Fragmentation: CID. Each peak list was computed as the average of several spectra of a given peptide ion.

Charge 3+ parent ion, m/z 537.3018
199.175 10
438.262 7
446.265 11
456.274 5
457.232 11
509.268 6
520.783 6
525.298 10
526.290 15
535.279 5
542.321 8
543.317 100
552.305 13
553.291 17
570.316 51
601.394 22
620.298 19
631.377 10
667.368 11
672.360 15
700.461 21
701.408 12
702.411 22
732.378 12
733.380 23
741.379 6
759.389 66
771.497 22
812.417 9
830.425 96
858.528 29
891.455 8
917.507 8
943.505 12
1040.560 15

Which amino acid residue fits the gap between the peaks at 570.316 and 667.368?
The two peaks differ by 97.052; this matches proline (P), residue mass 97.053.

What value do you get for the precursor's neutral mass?
Result 1608.884 Da; calc: (m/z − 1.00728) × 3.

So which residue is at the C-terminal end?
The residue is arginine (R).

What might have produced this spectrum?
IIGATNPLASEPGTIR
Certainty: 0.99

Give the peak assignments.
199.175 a2, 438.262 b5-18, 446.265 y4, 456.274 b5, 520.783 y10(2+), 526.290 y5-17, 542.321 a6, 543.317 y5, 552.305 b6-18, 553.291 b6-17, 570.316 b6, 667.368 b7, 672.360 y6, 741.379 y7-18, 759.389 y7, 812.417 y8-18, 830.425 y8, 943.505 y9, 1040.560 y10

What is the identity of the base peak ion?
Peak at m/z 543.317, assigned y5: the last 5 residues (PGTIR), charge 1+.